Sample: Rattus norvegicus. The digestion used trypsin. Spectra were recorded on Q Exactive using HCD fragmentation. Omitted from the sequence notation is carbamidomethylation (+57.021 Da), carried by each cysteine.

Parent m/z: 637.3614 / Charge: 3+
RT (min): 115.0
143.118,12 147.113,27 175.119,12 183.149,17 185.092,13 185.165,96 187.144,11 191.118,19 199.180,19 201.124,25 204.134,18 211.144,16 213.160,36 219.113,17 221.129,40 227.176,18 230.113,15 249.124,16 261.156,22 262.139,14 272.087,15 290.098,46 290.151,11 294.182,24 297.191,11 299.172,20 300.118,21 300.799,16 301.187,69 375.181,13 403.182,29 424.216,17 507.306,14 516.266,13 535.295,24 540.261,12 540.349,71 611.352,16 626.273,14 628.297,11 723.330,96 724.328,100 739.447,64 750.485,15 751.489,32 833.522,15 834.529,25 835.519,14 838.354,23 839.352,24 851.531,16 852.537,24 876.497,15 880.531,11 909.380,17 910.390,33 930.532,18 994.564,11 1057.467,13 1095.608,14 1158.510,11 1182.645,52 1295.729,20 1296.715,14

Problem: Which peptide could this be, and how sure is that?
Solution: {"VLSSDIISTNGVIHVIDK": "99%"}

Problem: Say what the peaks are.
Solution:
  185.165 a2
  1182.645 y11
  213.160 b2
  147.113 y1
  1295.729 y12
  611.352 y5
  1095.608 y10
  262.139 y2
  994.564 y9
  880.531 y8
Likely co-fragmented peptide: KQGLLPLTFADPSDYNK (3+, m/z 636.34): y2 261.156, y3 424.216, b5 540.349, y5 626.273, y6 723.330, b7 750.485, y7 838.354, b8 851.531